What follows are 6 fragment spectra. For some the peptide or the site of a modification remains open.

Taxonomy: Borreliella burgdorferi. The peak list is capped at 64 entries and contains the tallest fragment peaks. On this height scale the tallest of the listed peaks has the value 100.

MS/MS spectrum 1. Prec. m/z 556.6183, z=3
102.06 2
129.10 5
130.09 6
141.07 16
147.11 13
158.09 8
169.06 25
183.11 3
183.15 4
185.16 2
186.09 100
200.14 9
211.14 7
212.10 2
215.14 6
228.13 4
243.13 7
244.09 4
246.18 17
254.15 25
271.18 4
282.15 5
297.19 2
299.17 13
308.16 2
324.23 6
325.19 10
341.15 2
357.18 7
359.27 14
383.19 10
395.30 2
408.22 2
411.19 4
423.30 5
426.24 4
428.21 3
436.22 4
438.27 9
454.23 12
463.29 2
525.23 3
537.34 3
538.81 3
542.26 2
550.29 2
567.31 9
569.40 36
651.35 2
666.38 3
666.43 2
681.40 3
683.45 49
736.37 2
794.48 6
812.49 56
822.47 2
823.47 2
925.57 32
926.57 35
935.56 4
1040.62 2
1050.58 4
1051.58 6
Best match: unidentified

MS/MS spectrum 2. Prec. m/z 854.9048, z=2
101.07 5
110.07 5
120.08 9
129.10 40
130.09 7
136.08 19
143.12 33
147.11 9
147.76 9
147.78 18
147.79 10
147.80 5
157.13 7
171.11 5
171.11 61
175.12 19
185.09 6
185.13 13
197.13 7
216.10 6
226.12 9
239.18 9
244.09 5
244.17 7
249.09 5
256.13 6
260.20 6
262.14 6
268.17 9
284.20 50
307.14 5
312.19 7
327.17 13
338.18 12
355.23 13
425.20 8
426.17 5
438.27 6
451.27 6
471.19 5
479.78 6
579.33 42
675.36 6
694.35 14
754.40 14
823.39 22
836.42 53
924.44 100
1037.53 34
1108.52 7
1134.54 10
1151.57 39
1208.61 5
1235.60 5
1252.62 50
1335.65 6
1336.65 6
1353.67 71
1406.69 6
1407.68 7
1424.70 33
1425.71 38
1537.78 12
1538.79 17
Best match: no confident match

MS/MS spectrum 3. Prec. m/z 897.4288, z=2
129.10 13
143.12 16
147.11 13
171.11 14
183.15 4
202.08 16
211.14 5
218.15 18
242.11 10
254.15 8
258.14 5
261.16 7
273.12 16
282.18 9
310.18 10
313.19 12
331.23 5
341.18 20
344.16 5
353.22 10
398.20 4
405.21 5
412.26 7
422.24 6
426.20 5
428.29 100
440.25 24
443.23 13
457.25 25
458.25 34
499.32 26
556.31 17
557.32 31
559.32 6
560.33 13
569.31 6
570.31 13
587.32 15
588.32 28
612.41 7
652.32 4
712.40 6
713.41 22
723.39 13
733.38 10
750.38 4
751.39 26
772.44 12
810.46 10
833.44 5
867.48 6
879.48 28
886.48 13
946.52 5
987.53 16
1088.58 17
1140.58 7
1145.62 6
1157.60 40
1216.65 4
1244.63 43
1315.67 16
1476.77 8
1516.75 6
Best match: unknown

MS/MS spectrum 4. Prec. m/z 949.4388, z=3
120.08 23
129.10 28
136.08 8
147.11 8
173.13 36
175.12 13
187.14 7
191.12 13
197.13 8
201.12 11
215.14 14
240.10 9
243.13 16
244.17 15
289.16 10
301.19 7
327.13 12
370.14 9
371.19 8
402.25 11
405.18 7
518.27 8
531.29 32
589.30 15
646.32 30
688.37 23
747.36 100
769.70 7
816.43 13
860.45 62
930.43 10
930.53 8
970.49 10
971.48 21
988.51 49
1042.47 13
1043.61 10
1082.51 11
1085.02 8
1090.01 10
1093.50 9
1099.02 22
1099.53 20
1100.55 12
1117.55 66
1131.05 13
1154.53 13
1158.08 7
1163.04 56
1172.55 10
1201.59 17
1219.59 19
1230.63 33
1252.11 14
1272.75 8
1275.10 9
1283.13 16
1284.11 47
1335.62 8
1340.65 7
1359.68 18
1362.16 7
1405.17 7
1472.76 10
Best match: [Acetyl]-GT[Phospho]YSDADRGSIQIEIEQLTDEINR at M+1 (prob. 80%) or [Acetyl]-GTY[Phospho]SDADRGSIQIEIEQLTDEINR at M+1 (prob. 15%)
Same sequence; the site is what is uncertain.
Fragment matches (first sequence): 175.12 y1+ +R | 289.16 y2+ +N | 402.25 y3+ +I | 531.29 y4+ +E | 646.32 y5+ +D | 747.36 y6+ +T | 860.45 y7+ +L | 988.51 y8+ +Q | 1117.55 y9+ +E | 1230.63 y10+ +I | 1359.68 y11+ +E | 1472.76 y12+ +I | 1158.08 y20++ | 1201.59 y21++ +S | 1283.13 y22++ +Y | 970.49 y8-H2O+ | 971.48 y8-NH3+ | 1099.53 y9-H2O+ | 173.13 internal-SI-CO | 187.14 internal-LT-CO | 197.13 internal-LT-H2O | 201.12 internal-SI | 215.14 internal-LT | 243.13 internal-IE | 371.19 internal-QIE | 136.08 imm(Y) | 1100.55 y9-H2O+ isotope

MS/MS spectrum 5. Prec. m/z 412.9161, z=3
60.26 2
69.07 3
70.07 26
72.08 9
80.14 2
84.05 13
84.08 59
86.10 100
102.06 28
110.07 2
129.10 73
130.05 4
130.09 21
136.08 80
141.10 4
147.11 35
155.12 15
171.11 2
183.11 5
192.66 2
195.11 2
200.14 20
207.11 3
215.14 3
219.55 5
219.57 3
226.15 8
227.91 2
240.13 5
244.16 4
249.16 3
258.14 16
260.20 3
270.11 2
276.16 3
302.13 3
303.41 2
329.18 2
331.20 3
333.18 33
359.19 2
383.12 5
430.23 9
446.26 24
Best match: unassigned

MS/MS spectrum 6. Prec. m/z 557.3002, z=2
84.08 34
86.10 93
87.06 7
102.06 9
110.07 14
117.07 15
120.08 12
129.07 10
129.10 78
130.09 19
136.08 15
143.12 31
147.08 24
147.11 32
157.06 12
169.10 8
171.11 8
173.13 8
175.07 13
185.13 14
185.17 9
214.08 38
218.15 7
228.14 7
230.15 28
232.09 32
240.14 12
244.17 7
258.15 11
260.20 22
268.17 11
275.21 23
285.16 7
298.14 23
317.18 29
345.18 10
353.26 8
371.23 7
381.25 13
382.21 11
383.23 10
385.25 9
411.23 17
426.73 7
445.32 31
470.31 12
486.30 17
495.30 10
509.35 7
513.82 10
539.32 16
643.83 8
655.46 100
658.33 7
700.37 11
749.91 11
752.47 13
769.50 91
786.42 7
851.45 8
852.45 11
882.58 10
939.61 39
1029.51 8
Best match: KTSIT[Phospho]N[Deamidated]KLK (prob. 30%) or KTS[Phospho]ITN[Deamidated]KLK (prob. 30%) or KT[Phospho]SITN[Deamidated]KLK (prob. 20%) or KTSIT[Phospho]NKLK at M+1 (prob. 15%)
Fragment matches (first sequence): 147.11 y1+ +K | 260.20 y2+ +L | 230.15 b2+ +KT | 317.18 b3+ +S | 129.10 y1-H2O+ | 130.09 y1-NH3+ | 486.30 y4-NH3+ | 84.08 imm(K-NH3) | 86.10 imm(L/I)